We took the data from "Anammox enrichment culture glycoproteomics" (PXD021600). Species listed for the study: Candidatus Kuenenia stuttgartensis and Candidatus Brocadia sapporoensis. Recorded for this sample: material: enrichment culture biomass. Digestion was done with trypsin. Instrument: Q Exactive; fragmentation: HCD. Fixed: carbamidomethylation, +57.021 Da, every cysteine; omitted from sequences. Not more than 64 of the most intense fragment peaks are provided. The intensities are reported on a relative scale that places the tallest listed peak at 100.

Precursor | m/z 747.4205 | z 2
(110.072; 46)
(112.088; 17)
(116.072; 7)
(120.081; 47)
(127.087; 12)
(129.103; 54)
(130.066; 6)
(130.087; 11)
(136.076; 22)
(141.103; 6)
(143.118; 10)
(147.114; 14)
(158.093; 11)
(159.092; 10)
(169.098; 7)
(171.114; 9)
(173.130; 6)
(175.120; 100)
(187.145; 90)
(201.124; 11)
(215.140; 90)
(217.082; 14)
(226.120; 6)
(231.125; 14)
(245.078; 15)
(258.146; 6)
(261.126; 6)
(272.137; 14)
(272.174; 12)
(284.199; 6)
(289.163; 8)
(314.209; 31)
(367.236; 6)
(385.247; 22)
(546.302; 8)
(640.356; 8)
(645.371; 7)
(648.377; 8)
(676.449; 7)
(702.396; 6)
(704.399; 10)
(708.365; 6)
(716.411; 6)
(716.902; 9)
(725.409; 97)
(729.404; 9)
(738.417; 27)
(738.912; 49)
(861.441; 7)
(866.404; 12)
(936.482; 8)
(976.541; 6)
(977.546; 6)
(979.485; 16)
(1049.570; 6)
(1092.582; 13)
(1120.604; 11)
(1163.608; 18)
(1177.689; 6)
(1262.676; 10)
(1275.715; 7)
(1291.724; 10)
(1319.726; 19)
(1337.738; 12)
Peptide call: TLVAILDTVGSINR with a sodium ion in place of a proton (+21.982 Da); the site is not settled (confidence 90%)
Measured neutral mass: 1492.826 Da
Explained peaks: y1 175.120, b2 215.140, a2 187.145, prec-NH3++ 738.912, b3 314.209, prec-H2O++ 738.417, b4 385.247, b13 1319.726, y11-NH3 1163.608, Imm-R-NH3 112.088, y9-NH3 979.485, y2-NH3 272.137, y8-NH3 866.404, int TV 201.124, y1-NH3 158.093, int VA-CO 143.118, y12-NH3 1262.676, a13 1291.724, int VA 171.114, y2 289.163, y12++ 640.356, y5 546.302, y6 645.371, int TV-CO 173.130, int TVG 258.146, int LVA 284.199, b4-H2O 367.236